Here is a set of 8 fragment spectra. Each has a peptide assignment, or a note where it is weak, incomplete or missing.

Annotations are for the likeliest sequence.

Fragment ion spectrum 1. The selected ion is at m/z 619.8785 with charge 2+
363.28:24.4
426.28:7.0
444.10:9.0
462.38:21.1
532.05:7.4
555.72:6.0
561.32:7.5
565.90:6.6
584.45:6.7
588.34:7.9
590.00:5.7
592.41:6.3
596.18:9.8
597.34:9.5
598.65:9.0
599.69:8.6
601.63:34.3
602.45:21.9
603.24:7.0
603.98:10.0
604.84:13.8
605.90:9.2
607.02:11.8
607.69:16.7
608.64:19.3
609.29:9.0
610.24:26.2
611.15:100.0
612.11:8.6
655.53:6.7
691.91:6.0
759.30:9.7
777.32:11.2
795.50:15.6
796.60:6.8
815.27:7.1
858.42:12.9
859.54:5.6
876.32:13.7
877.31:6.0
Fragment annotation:
363.28 → y3 +PLK(+6.02)
462.38 → y4 +V
561.32 → y5 +V
795.50 → y7 +SF
444.10 → b5
777.32 → b8 +SFV
876.32 → b9 +V
426.28 → b5-H2O
759.30 → b8-H2O
858.42 → b9-H2O
611.15 → prec-H2O^2+
796.60 → y7 isotope
859.54 → b9-H2O isotope
877.31 → b9 isotope
Assignment: TGTAISFVVPLK(+6.02), 0.75; else something unlisted, 0.25

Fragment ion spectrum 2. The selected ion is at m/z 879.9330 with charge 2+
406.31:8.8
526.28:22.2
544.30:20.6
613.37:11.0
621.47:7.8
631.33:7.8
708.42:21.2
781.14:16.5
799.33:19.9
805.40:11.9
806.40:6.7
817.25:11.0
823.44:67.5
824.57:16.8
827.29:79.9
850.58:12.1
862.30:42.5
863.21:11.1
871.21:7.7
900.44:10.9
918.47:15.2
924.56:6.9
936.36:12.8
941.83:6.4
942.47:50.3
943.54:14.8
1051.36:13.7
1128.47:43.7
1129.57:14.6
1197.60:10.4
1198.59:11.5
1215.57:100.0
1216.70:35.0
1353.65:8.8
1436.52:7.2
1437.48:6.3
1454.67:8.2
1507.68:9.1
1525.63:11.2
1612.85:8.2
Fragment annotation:
942.47 → y9
1128.47 → y10 +W
1215.57 → y11 +S
544.30 → b5
631.33 → b6 +S
817.25 → b7 +W
406.31 → y8-H2O^2+
924.56 → y9-H2O
1197.60 → y11-H2O
1198.59 → y11-NH3
526.28 → b5-H2O
613.37 → b6-H2O
799.33 → b7-H2O
943.54 → y9 isotope
1129.57 → y10 isotope
1216.70 → y11 isotope
Assignment: AEETISWLDSNTTASK(+6.02), 0.60; else something unlisted, 0.40

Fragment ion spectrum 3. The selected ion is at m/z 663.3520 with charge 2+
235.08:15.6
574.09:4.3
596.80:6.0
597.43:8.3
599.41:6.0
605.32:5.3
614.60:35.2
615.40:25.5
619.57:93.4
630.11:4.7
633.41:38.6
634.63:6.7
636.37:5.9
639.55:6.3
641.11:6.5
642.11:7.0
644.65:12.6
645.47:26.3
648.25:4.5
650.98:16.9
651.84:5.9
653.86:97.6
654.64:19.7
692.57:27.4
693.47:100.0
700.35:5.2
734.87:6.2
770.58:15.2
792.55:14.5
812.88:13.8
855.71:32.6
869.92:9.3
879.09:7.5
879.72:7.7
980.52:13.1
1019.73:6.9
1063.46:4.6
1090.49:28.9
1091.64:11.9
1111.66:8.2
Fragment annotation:
693.47 → y7
792.55 → y8 +V
879.72 → y9 +S
980.52 → y10 +T
633.41 → b6
605.32 → a6
653.86 → prec-H2O^2+
Assignment: TDETSVPLTSAAK(+6.02), 0.90

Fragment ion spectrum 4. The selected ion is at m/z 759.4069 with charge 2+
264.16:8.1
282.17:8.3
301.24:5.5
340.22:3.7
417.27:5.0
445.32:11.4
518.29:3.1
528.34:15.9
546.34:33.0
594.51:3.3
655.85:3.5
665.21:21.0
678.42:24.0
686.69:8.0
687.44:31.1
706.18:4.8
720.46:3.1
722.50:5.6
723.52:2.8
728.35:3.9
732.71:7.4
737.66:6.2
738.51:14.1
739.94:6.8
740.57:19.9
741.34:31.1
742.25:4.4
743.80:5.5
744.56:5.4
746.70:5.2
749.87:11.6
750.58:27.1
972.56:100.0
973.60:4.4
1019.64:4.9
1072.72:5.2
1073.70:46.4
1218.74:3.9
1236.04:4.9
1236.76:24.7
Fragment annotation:
594.51 → y6
665.21 → y7 +A
972.56 → y10 +PIP
1073.70 → y11 +T
1236.76 → y12 +Y
687.44 → y13^2+ +H
282.17 → b3 +SGH
445.32 → b4 +Y
546.34 → b5 +T
1218.74 → y12-H2O
678.42 → y13-H2O^2+
264.16 → b3-H2O
528.34 → b5-H2O
738.51 → b7-H2O
417.27 → a4
518.29 → a5
728.35 → a7
750.58 → prec-H2O^2+
973.60 → y10 isotope
Assignment: SGHYTPIPAGSSPLK(+6.02), 0.90

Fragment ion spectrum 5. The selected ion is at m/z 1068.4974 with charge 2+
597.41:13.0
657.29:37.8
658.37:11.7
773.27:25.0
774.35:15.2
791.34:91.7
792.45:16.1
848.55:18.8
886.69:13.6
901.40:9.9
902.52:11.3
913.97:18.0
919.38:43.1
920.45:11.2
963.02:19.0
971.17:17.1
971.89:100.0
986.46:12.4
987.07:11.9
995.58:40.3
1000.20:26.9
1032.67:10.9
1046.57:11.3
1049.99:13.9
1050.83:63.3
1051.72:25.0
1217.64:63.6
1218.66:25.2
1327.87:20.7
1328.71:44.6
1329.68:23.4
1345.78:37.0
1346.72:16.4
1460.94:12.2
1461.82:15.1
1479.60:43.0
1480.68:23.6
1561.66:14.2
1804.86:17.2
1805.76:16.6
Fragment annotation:
657.29 → y5
886.69 → y7 +TQ
1217.64 → y10 +PSF
1345.78 → y11 +Q
1561.66 → y13 +TD
1804.86 → y15 +NE
971.89 → y16^2+ +H
1000.20 → y17^2+ +G
791.34 → b7
919.38 → b8 +Q
1479.60 → b13
1328.71 → y11-NH3
773.27 → b7-H2O
901.40 → b8-H2O
792.45 → b7 isotope
920.45 → b8 isotope
1218.66 → y10 isotope
1329.68 → y11-NH3 isotope
1346.72 → y11 isotope
1480.68 → b13 isotope
1805.76 → y15 isotope
Assignment: HGHNETDQPSFTQPLMYK(+6.02), 0.99

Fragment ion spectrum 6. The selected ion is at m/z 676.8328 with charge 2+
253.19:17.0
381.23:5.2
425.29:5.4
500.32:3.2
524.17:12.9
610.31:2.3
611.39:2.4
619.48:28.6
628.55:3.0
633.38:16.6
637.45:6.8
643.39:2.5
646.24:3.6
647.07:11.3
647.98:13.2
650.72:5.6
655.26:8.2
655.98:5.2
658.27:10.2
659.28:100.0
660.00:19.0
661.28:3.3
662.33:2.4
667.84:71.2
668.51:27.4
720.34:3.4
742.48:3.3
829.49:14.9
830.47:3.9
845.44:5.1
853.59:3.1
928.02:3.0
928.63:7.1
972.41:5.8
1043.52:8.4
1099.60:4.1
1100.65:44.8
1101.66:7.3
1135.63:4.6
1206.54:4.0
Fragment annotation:
500.32 → y4
628.55 → y5 +Q
742.48 → y6 +N
829.49 → y7 +S
928.63 → y8 +V
1043.52 → y9 +D
1100.65 → y10 +G
619.48 → y11^2+ +H
253.19 → b2 +DH
425.29 → b4 +GD
524.17 → b5 +V
853.59 → b8 +SNQ
667.84 → prec-H2O^2+
830.47 → y7 isotope
Assignment: DHGDVSNQLYAK(+6.02), 0.99

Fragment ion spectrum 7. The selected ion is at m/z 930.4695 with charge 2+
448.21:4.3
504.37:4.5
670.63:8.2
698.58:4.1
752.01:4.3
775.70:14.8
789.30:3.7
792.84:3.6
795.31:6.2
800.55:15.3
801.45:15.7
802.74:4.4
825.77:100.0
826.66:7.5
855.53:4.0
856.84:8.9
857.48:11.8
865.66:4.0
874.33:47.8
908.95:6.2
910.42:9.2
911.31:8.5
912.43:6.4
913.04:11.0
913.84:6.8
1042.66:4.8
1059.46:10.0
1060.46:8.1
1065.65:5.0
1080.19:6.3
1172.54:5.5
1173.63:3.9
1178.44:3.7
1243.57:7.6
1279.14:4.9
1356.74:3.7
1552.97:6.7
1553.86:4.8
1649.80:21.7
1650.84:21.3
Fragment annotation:
448.21 → y3 +HYE
795.31 → y6 +ISF
910.42 → y7 +D
1172.54 → y9 +FD
1243.57 → y10 +A
1356.74 → y11 +L
1649.80 → y14 +PPV
825.77 → y14^2+
874.33 → y15^2+ +P
504.37 → b5
1065.65 → b10
775.70 → b14^2+
856.84 → b15^2+ +Y
1173.63 → y9 isotope
1650.84 → y14 isotope
Assignment: LPPPVLAFDDISFHYE, 0.99

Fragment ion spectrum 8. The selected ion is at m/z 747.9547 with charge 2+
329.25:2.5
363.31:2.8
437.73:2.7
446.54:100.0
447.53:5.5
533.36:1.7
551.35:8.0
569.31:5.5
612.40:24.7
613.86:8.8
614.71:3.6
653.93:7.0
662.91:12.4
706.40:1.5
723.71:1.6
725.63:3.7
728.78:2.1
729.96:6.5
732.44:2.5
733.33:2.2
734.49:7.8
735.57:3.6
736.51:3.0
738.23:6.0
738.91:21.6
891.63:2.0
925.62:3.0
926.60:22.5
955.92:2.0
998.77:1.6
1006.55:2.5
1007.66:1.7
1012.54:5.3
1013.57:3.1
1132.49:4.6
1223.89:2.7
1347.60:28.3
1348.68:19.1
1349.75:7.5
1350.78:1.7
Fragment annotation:
363.31 → y3 +PLK(+6.02)
926.60 → y8
1223.89 → y11 +PSI
612.40 → y11^2+
662.91 → y12^2+ +T
569.31 → b6
1132.49 → b11
653.93 → y12-H2O^2+
551.35 → b6-H2O
738.91 → prec-H2O^2+
Assignment: VATPSIPQQPIPLK(+6.02), 0.65; else something unlisted, 0.35

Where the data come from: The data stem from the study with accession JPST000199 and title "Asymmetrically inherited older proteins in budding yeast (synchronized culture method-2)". Species of origin: Saccharomyces cerevisiae. The digesting enzyme was trypsin. Analysis was carried out on LTQ Orbitrap. Fragment tolerance: 0.5 m/z.